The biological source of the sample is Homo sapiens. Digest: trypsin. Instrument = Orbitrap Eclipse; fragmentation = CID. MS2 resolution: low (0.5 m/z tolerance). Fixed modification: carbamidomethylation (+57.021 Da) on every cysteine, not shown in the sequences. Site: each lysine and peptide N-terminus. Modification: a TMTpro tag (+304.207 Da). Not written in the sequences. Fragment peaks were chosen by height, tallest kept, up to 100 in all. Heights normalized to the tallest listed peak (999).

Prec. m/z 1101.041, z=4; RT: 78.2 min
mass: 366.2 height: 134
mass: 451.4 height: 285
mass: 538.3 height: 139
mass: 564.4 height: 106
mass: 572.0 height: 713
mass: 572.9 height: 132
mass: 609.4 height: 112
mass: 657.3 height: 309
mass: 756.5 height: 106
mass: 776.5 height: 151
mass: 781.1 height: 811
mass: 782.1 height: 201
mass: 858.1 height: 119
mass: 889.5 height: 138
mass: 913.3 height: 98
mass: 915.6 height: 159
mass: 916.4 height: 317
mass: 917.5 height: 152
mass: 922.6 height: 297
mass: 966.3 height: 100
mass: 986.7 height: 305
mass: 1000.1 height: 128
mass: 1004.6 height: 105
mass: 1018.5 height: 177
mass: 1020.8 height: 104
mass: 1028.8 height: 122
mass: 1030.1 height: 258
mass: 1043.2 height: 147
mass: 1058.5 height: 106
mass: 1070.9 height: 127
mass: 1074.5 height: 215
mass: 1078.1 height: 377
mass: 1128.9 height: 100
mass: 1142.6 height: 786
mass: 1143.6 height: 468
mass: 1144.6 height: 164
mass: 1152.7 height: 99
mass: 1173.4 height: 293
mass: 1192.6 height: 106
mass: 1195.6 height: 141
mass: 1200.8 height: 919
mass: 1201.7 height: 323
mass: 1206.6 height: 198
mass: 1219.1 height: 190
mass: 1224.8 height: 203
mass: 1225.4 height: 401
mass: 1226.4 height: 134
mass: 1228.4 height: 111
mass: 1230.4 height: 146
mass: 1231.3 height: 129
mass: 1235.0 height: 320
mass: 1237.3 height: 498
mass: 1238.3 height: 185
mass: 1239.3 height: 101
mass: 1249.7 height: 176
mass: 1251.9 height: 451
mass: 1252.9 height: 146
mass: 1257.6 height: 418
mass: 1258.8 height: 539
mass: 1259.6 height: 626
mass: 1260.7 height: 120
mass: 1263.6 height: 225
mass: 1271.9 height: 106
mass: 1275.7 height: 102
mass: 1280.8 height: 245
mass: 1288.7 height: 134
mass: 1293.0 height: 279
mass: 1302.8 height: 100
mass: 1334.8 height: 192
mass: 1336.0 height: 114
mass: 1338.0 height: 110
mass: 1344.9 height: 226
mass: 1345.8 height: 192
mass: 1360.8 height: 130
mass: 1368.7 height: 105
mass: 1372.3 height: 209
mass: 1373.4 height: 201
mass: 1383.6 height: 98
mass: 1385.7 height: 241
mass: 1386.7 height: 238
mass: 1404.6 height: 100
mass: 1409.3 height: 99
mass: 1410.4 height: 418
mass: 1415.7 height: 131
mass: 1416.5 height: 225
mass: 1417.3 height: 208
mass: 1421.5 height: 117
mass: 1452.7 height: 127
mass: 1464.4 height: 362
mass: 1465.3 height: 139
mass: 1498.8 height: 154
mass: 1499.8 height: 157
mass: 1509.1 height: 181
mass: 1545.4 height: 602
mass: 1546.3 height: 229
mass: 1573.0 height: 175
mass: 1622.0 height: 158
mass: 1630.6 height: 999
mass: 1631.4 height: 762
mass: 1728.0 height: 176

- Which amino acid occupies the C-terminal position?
  Arginine, i.e. R.

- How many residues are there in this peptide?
  Residue count: 38.

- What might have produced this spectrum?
  EAASLLEAGEERPGEQSQGTQSQGSALQDPECFAHLLR [very high]

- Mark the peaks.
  {"y_4": 538.3, "y_9 2+": 572.0, "y_5": 609.4, "y_6": 756.5, "b_5": 776.5, "b_12 2+": 781.1, "b_14 2+": 858.1, "b_6": 889.5, "y_25 3+": 915.6, "y_7": 916.4, "y_7 13C": 917.5, "b_15 2+": 922.6, "b_16 2+": 986.7, "y_27 3+": 1000.1, "b_7": 1018.5, "b_17 2+": 1030.1, "y_9": 1142.6, "y_9 13C": 1143.6, "b_20 2+": 1173.4, "b_21 2+": 1237.3, "y_10": 1257.6, "b_10": 1275.7, "b_22 2+": 1280.8, "b_23 2+": 1344.9, "y_11-NH3": 1368.7, "y_11": 1385.7, "b_11": 1404.6, "y_26 2+": 1421.5, "y_12": 1498.8, "b_27 2+": 1509.1, "b_28 2+": 1573.0, "b_29 2+": 1630.6}

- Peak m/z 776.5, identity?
  The peak at m/z 776.5 is the ion b_5, which here means the first 5 residues (EAASL), charge 1+.

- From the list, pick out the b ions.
  b5, b6, b7, b10, b11, b12, b14, b15, b16, b17, b20, b21, b22, b23, b27, b28 and b29.